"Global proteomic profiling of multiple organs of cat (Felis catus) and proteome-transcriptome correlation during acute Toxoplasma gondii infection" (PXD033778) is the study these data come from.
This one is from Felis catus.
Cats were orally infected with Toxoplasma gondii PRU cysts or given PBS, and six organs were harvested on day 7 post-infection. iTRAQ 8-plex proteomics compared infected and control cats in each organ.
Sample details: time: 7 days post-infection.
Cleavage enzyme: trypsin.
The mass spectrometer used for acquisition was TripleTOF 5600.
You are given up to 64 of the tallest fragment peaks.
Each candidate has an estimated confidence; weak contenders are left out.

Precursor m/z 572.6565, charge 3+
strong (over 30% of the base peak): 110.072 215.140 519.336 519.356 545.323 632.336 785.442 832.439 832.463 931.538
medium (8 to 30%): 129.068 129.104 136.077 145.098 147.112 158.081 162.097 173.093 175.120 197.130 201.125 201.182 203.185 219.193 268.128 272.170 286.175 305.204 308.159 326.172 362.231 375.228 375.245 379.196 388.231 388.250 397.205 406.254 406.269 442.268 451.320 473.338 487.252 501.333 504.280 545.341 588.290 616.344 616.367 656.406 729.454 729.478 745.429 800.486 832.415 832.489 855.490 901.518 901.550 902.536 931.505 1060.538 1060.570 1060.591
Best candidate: [iTRAQ8plex]-TLHEVSLQESIR (prob. 99%)
Modified residues: an iTRAQ 8-plex tag on the N-terminus
Elemental formula: C67[13C]7H126N21[15N]O24
Calculated monoisotopic mass: 1714.9521 Da
Error: -2.6 ppm
Bond coverage: 10 of 11
Source protein: RNA cytidine acetyltransferase (NAT10, A0ABI7Z4R4)
Position in protein: 459-470
Measured neutral mass: 1714.948 Da
Order not shown by the fragments: S10-I11
Interpreted peaks:
| m/z | ion |
|---|---|
| 110.072 | imm(H) |
| 519.336 | b(2) |
| 785.442 | b(4) |
| 832.463 | y(7) |
| 632.336 | y(5) |
| 656.406 | b(3) |
| 931.505 | y(8) |
| 175.120 | y(1) |
| 308.159 | y(5)-NH3++ |
| 406.254 | b(1) |
| 1060.570 | y(9) |
| 745.429 | y(6) |
| 375.228 | y(3) |
| 504.280 | y(4) |
| 487.252 | y(4)-NH3 |
| 501.333 | b(2)-H2O |